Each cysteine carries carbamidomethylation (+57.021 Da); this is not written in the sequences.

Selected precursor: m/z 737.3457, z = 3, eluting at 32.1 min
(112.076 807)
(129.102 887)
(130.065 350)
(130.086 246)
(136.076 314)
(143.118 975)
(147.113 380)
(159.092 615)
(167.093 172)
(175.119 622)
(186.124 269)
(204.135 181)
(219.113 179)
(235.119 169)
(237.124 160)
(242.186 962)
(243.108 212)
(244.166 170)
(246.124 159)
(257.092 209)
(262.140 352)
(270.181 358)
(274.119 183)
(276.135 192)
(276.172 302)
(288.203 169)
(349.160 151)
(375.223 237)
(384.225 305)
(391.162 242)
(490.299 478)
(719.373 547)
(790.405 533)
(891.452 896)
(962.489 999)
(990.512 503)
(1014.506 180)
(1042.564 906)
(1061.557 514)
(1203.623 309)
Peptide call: WSPHHNCTQVATANDTTLR with an M+1 precursor 90%
Mods: only the fixed ones; Chemical formula: C92H141N31O31S; Matched intensity: 37%; Bonds covered: 9 of 18; Order not shown by the fragments: W1-S2, P3-Q9, N14-D15
Peak identities: y1 175.119 | y2 288.203 | y4 490.299 | y6 719.373 | y7 790.405 | y8 891.452 | y9 962.489 | y10 1061.557 | b2 274.119 | y3-H2O 2+ 186.124 | a2 246.124 | W immonium 159.092

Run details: Organism: Homo sapiens. Experimental condition: clinical group: histologically normal; time: adult; material: frontal cortex; extract: SDS-PAGE gel protein fractionation; method: gel fractionation, LTQ Orbitrap Elite; fraction: 15. The digestion used trypsin. Tandem mass spectra were obtained by HCD.